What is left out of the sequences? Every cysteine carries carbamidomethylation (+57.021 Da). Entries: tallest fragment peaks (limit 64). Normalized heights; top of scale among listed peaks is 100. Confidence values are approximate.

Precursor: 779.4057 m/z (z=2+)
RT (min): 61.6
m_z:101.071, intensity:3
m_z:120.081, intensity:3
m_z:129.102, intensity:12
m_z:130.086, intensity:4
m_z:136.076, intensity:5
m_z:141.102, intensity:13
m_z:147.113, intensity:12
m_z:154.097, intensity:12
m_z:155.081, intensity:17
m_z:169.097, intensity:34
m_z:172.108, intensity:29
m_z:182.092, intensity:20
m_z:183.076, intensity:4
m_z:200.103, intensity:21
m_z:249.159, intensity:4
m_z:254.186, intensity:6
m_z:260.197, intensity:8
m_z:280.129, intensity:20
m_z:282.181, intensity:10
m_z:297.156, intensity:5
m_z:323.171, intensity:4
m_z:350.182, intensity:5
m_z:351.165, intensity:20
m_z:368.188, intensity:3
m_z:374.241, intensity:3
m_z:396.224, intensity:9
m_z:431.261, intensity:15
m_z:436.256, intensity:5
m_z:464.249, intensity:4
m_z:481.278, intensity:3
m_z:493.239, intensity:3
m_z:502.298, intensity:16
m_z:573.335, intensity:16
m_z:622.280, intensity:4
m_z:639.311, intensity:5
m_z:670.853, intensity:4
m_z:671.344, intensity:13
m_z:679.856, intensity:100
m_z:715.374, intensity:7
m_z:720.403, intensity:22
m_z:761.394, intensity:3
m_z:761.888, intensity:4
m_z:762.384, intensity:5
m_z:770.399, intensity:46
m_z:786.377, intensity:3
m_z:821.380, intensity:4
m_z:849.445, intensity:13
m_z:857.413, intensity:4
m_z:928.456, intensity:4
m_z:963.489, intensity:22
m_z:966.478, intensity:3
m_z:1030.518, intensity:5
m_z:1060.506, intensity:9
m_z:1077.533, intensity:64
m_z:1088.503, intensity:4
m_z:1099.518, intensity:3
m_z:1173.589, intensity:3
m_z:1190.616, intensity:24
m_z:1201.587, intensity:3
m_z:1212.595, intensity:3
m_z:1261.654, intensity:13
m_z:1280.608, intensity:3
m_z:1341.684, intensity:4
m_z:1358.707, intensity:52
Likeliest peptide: QAPAINNEFAAGNLK - almost certain, 99%
Molecular formula: C68H108N20O22
Monoisotopic mass: 1556.7947 Da
Error: +1.4 ppm
Share of listed intensity explained: 87%
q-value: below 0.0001
Measured neutral mass: 1556.797 Da
Stretches of unproven order: none
What each peak is: a1 101.071, F immonium 120.081, y1-18 129.102, y1-17 130.086, int(AP-28) 141.102, y1 147.113, int(AP) 169.097, a2 172.108, b2-18 182.092, b2-17 183.076, b2 200.103, y2 260.197, b3-17 280.129, int(PAI) 282.181, b3 297.156, b4-18 350.182, b4-17 351.165, b4 368.188, y3 374.241, int(PAIN) 396.224, y4 431.261, b5-17 464.249, b5 481.278, y5 502.298, y6 573.335, int(PAINNE) 639.311, y13-18^2+ 670.853, y13-17^2+ 671.344, y13^2+ 679.856, y14^2+ 715.374, y7 720.403, precursor-18^2+ 770.399, b8-17 821.380, y8 849.445, y9 963.489, y10-17 1060.506, y10 1077.533, y11-17 1173.589, y11 1190.616, y12 1261.654, b13-18 1280.608, y13-17 1341.684, y13 1358.707

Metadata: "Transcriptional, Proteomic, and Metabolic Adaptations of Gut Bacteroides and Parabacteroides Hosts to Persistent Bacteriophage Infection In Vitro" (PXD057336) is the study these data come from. Cleavage enzyme: trypsin. How were the spectra acquired? On Orbitrap Exploris 480, using HCD.